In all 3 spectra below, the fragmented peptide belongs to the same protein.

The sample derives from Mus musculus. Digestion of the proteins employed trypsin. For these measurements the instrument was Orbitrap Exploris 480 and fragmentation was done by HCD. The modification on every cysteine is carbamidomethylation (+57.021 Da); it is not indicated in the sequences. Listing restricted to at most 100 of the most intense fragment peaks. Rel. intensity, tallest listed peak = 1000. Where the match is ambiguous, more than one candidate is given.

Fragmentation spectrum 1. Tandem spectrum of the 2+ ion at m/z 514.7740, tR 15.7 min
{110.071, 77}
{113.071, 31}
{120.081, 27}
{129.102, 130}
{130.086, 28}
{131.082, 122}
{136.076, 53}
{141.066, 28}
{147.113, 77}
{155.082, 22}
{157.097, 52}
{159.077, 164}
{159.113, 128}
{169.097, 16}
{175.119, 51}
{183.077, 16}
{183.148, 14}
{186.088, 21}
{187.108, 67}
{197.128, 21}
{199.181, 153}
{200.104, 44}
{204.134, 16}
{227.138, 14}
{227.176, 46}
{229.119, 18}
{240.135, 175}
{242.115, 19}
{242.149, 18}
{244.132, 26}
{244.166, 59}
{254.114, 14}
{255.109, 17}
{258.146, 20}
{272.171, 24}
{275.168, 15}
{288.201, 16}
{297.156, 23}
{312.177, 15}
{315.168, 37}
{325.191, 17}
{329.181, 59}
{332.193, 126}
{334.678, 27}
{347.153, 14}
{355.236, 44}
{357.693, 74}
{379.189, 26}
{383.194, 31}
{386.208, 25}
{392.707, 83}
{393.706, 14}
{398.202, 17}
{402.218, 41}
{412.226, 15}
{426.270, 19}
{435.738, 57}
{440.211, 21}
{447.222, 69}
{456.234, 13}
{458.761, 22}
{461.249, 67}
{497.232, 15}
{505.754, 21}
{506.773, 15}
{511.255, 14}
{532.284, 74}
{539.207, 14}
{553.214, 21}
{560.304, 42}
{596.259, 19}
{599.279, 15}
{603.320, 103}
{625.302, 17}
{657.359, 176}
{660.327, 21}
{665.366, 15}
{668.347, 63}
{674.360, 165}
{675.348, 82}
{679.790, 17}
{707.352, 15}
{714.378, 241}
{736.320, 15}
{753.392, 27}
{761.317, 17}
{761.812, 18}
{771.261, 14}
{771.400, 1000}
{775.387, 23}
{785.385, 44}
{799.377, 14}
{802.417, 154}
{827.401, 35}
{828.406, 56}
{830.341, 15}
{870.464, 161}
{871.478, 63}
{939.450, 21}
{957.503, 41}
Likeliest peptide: ASVGGPLDGQK (confident, 99%)
Fragment assignments: 129.102 -> y1-H2O; 130.086 -> y1-NH3; 131.082 -> a2; 141.066 -> b2-H2O; 147.113 -> y1; 155.082 -> internal GP; 157.097 -> internal VG; 159.077 -> b2; 159.113 -> internal SV-CO; 169.097 -> internal SV-H2O; 186.088 -> internal GQ; 187.108 -> internal SV; 229.119 -> internal LD; 240.135 -> b3-H2O; 244.132 -> internal SVG; 258.146 -> b3; 275.168 -> y2; 297.156 -> b4-H2O; 315.168 -> b4; 329.181 -> y6++; 332.193 -> y3; 357.693 -> y7++; 383.194 -> internal GPLD; 386.208 -> y8++; 435.738 -> y9++; 447.222 -> y4; 511.255 -> internal PLDGQ; 560.304 -> y5; 657.359 -> y6; 714.378 -> y7; 753.392 -> y8-H2O; 771.400 -> y8; 870.464 -> y9; 957.503 -> y10

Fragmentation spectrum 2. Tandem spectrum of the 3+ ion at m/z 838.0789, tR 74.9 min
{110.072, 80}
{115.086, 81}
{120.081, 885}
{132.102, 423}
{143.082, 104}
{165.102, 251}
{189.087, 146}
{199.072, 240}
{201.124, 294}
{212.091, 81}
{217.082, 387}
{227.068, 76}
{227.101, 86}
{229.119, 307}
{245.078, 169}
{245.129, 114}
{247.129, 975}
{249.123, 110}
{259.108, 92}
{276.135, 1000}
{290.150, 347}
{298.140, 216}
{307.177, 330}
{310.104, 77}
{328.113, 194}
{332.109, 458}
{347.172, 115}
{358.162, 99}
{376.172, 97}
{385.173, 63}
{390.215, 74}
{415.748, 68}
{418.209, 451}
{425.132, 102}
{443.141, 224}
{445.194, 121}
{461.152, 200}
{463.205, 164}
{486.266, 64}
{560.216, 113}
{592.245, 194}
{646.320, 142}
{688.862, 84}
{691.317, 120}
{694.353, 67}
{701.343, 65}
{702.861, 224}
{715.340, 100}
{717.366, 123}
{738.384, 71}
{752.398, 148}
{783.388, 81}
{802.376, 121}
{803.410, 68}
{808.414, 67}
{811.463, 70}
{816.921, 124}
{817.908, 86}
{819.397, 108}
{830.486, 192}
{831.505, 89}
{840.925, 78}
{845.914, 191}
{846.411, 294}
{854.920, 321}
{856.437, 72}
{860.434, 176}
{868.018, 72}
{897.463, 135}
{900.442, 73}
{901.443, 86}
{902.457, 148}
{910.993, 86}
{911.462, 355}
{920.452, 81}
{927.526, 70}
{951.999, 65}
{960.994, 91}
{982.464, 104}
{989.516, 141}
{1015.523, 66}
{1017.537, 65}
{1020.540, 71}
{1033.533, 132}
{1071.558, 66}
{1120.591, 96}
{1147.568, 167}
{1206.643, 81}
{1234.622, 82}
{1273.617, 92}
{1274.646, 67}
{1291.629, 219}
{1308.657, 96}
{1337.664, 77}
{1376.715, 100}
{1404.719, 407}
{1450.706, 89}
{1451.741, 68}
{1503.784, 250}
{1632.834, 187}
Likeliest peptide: AAFQPEASPSHLTLNSGLVESEDL (confident, 99%)
Fragment assignments: 110.072 -> Imm-H; 115.086 -> a2; 120.081 -> Imm-F; 132.102 -> y1; 143.082 -> b2; 229.119 -> y2-H2O; 247.129 -> y2; 290.150 -> b3; 298.140 -> internal PEA; 332.109 -> internal SED; 347.172 -> internal AFQ; 358.162 -> y3-H2O; 376.172 -> y3; 385.173 -> internal PEAS; 390.215 -> a4; 418.209 -> b4; 445.194 -> y4-H2O; 461.152 -> internal ESED; 463.205 -> y4; 592.245 -> y5; 691.317 -> y6; 715.340 -> b7; 802.376 -> b8; 845.914 -> b17-H2O++; 846.411 -> b17-NH3++; 854.920 -> b17++; 902.457 -> b18-H2O++; 911.462 -> b18++; 951.999 -> b19-H2O++; 960.994 -> b19++

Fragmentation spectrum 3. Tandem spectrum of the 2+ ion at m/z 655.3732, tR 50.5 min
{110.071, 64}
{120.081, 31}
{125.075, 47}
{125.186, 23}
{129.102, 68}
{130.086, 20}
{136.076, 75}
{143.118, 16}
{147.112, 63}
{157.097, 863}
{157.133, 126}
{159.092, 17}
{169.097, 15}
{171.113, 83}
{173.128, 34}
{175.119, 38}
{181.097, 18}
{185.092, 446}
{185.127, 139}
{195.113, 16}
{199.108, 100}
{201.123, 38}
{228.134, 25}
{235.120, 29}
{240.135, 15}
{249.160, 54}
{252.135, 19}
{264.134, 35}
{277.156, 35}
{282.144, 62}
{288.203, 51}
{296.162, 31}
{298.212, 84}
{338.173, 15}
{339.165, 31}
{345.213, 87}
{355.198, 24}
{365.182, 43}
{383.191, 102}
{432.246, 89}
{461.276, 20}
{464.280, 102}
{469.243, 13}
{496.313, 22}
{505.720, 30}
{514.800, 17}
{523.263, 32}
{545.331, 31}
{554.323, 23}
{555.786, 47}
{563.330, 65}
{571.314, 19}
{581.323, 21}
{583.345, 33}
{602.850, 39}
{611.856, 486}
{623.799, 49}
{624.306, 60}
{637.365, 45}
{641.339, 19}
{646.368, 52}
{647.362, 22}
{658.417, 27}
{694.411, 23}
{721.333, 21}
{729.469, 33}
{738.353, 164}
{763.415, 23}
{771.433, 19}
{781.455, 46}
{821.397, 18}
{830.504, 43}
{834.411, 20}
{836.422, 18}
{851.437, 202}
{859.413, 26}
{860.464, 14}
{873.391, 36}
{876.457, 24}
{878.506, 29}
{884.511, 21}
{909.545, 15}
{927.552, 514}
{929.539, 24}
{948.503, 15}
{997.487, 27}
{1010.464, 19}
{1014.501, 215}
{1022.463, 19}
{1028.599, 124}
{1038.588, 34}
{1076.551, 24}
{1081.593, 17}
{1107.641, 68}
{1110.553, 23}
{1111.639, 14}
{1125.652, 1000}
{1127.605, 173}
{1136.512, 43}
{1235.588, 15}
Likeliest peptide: SPPTPTALLSPTK (confident, 99%)
Fragment assignments: 129.102 -> y1-H2O; 130.086 -> y1-NH3; 147.112 -> y1; 157.097 -> a2; 157.133 -> internal AL-CO; 171.113 -> internal PT-CO; 173.128 -> internal LS-CO; 181.097 -> internal PT-H2O; 185.092 -> b2; 185.127 -> internal AL; 195.113 -> internal PP; 199.108 -> internal PT; 201.123 -> internal LS; 264.134 -> b3-H2O; 282.144 -> b3; 296.162 -> internal PPT; 298.212 -> internal ALL; 345.213 -> y3; 355.198 -> a4; 365.182 -> b4-H2O; 383.191 -> b4; 432.246 -> y4; 464.280 -> y9++; 496.313 -> internal PTALL; 514.800 -> y10++; 545.331 -> y5; 554.323 -> y11-H2O++; 563.330 -> y11++; 583.345 -> internal PTALLS; 602.850 -> y12-H2O++; 611.856 -> y12++; 646.368 -> prec-H2O++; 658.417 -> y6; 830.504 -> y8; 878.506 -> b9; 909.545 -> y9-H2O; 927.552 -> y9; 1028.599 -> y10; 1107.641 -> y11-H2O; 1125.652 -> y11

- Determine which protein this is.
  Palladin (Palld, Q9ET54).

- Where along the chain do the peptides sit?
  SPPTPTALLSPTK (639-651), ASVGGPLDGQK (972-982), AAFQPEASPSHLTLNSGLVESEDL (1385-1408).

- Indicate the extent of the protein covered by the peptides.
  Sequence coverage is 3% (48 of 1408 residues).